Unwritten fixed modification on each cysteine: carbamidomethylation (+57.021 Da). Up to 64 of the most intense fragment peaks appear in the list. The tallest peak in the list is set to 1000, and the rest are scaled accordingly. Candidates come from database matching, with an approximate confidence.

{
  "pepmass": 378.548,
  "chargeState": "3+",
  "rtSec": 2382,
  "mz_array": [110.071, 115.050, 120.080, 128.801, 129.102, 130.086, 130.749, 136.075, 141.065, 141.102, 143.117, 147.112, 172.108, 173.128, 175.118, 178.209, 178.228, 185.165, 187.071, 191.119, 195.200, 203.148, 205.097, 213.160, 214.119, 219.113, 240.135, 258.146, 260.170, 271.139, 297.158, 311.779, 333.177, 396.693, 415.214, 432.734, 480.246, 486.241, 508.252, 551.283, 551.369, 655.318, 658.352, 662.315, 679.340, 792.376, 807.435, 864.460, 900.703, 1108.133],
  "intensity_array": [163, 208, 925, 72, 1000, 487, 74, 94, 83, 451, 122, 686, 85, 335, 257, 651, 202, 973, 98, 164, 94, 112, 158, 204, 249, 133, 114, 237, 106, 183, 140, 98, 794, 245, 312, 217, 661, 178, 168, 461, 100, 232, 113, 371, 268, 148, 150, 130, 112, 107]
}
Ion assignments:
| m/z | ion |
|---|---|
| 147.112 | y1 |
| 333.177 | y3 |
| 480.246 | y4 |
| 551.283 | y5 |
| 679.340 | y6 |
| 213.160 | b2 |
| 129.102 | y1-H2O |
| 130.086 | y1-NH3 |
| 258.146 | y2-H2O |
| 662.315 | y6-NH3 |
| 185.165 | a2 |
| 187.071 | int GE |
| 191.119 | int AF-CO |
| 205.097 | int FG |
| 219.113 | int AF |
| 120.080 | immonium F |
Peptide matches:
1. VLK[GG]QAFGEK - near certain, 99%
Mods: a diglycine remnant of ubiquitin on K3
Calculated mass: 1132.6241 Da
Intensity explained: 56%
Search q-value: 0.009
From protein: Syntenin-1 (SDCBP, O00560)
Residues: 177-185
Neutral mass: 1132.622 Da

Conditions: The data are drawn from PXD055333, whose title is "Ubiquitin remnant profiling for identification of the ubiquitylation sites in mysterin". Origin (species): Homo sapiens. Proteins were digested with trypsin. The measurements used Orbitrap Fusion Lumos as the mass spectrometer and HCD for fragmentation.